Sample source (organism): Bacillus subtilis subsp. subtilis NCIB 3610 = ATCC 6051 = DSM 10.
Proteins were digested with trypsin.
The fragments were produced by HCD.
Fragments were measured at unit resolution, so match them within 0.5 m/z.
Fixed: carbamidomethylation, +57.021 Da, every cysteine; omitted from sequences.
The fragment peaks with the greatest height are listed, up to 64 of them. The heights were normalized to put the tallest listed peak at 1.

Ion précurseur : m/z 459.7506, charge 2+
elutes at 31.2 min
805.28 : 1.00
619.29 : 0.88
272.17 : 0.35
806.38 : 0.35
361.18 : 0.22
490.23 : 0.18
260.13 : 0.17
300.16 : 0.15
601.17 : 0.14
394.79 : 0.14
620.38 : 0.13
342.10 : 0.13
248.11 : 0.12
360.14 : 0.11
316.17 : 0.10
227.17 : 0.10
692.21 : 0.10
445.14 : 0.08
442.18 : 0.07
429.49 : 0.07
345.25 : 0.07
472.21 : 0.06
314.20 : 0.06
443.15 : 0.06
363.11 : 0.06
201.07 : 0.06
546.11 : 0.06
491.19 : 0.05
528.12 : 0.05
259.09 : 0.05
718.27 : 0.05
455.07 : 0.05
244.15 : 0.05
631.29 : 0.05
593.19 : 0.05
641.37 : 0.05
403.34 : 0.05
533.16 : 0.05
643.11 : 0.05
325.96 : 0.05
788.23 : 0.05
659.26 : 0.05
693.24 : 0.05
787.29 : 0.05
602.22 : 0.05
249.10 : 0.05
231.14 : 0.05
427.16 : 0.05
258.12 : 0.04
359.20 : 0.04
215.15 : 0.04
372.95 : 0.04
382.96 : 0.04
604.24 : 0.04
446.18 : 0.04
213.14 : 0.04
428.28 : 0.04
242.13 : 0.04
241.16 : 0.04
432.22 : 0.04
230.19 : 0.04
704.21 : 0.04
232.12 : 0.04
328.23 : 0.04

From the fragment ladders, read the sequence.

The precursor is at m/z 459.7506, its charge is 2+, and its neutral mass is 917.487 Da.

With water plus a proton (19.018) as the starting point, the y ladder from the C-terminus reads:
y2 260.13: +241.11 = a gap, perhaps K/Q + L/I
y3 361.18: +101.05 = T
y4 490.23: +129.05 = E
y5 619.29: +129.06 = E
y6 805.28: +185.99 = W
What remains between the final y ion and the whole peptide (MH+)? 113.21 = L/I

We read the b series from the N-terminus, starting from a proton (1.007):
b2 300.16: +299.15 = a gap, perhaps L/I + W
b? 659.26: +359.10 = unidentified residues
Subtracting water and the last b ion from MH+: 241.22 = a gap, perhaps K/Q + L/I

Together the steps give LWEET{241.11}, with each open stretch written as its mass. Any L could be I.

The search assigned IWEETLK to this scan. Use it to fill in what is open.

241.11: LK, 241.179 by calculation
Total: 917.486 Da calculated, 917.487 Da from the precursor.

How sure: 99%
Fragment annotation: 242.13 = y2-H2O | 260.13 = y2 | 272.17 = a2 | 300.16 = b2 | 361.18 = y3 | 472.21 = y4-H2O | 490.23 = y4 | 491.19 = y4 isotope | 619.29 = y5 | 620.38 = y5 isotope | 631.29 = a5 | 659.26 = b5 | 805.28 = y6 | 806.38 = y6 isotope